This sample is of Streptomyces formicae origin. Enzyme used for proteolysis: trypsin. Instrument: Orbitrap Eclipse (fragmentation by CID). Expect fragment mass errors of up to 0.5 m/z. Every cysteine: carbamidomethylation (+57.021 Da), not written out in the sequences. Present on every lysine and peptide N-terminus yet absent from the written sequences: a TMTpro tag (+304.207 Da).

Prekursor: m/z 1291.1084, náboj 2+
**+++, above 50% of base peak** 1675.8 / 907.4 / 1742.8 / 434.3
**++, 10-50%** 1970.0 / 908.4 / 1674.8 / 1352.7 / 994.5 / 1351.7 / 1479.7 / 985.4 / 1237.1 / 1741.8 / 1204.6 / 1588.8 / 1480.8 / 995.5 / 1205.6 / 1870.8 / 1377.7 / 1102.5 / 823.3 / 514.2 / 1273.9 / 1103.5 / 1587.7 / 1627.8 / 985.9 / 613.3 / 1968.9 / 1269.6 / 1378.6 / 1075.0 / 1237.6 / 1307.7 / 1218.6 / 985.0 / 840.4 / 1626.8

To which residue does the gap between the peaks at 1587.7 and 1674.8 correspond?
The observed gap, 87.1, agrees with the residue mass of serine (S), 87.0.

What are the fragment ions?
514.2: y4 | 613.3: y5 +V | 840.4: y7 +QV | 1102.5: y9 +FD | 1377.7: y11 +FQ | 1587.7: y13 +PL | 1674.8: y14 +S | 434.3: b1 +E | 907.4: b5 | 994.5: b6 +S | 1204.6: b8 +PL | 1351.7: b9 +F | 1479.7: b10 +Q | 1626.8: b11 +F | 1741.8: b12 +D | 1968.9: b14 +QV | 823.3: y7-NH3 | 908.4: b5 iso1 | 995.5: b6 iso1 | 1103.5: y9 iso1 | 1205.6: b8 iso1 | 1352.7: b9 iso1 | 1378.6: y11 iso1 | 1480.8: b10 iso1

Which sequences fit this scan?
EPCTDSPLFQFDQVVCTPH
ID confidence: 0.99

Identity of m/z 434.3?
Peak m/z 434.3 -> b1: the first residue (E), charge 1+.

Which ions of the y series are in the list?
y4, y5, y7, y9, y11, y13 and y14.